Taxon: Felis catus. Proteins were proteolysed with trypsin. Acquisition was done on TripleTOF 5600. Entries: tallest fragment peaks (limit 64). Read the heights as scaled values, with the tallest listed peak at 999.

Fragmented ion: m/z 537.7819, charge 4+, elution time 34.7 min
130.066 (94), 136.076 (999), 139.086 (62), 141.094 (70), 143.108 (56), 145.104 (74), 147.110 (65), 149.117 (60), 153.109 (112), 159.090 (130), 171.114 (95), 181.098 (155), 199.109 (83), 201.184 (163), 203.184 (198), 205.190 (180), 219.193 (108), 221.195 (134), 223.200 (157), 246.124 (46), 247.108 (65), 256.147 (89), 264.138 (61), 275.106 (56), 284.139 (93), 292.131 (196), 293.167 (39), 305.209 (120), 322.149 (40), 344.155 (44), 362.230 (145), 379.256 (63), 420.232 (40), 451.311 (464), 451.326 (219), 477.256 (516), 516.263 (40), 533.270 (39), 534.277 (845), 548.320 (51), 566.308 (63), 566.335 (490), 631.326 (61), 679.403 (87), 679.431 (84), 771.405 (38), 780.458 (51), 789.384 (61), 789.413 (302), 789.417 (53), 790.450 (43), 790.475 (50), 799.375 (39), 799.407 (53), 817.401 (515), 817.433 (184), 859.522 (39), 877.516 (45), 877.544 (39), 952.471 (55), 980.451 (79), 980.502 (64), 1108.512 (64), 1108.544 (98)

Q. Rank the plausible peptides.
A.
1. [iTRAQ8plex]-GDGPWYQYPTIDK[iTRAQ8plex]	secure

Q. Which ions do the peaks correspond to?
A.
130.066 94 ?
136.076 999 immonium Y
139.086 62 ?
141.094 70 ?
143.108 56 ?
145.104 74 ?
147.110 65 ?
149.117 60 ?
153.109 112 ?
159.090 130 immonium W
171.114 95 ?
181.098 155 ?
199.109 83 ?
201.184 163 ?
203.184 198 ?
205.190 180 ?
219.193 108 ?
221.195 134 ?
223.200 157 ?
246.124 46 ?
247.108 65 ?
256.147 89 ?
264.138 61 ?
275.106 56 ?
284.139 93 ?
292.131 196 ?
293.167 39 ?
305.209 120 tag ion
322.149 40 ?
344.155 44 ?
362.230 145 b1
379.256 63 ?
420.232 40 ?
451.311 464 y1
451.326 219 ?
477.256 516 b2
516.263 40 b3-H2O
533.270 39 parent-H2O++++
534.277 845 b3
548.320 51 y2-H2O
566.308 63 ?
566.335 490 y2
631.326 61 b4
679.403 87 ?
679.431 84 y3
771.405 38 ?
780.458 51 y4
789.384 61 ?
789.413 302 a5
789.417 53 ?
790.450 43 ?
790.475 50 ?
799.375 39 ?
799.407 53 b5-H2O
817.401 515 b5
817.433 184 ?
859.522 39 y5-H2O
877.516 45 y5
877.544 39 ?
952.471 55 a6
980.451 79 b6
980.502 64 ?
1108.512 64 ?
1108.544 98 b7

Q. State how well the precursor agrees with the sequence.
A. Taking 537.7860 as the calculated m/z, the error equals -7.6 ppm.

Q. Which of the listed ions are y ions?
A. y1, y2, y3, y4 and y5.

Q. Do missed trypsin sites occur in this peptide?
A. No, none.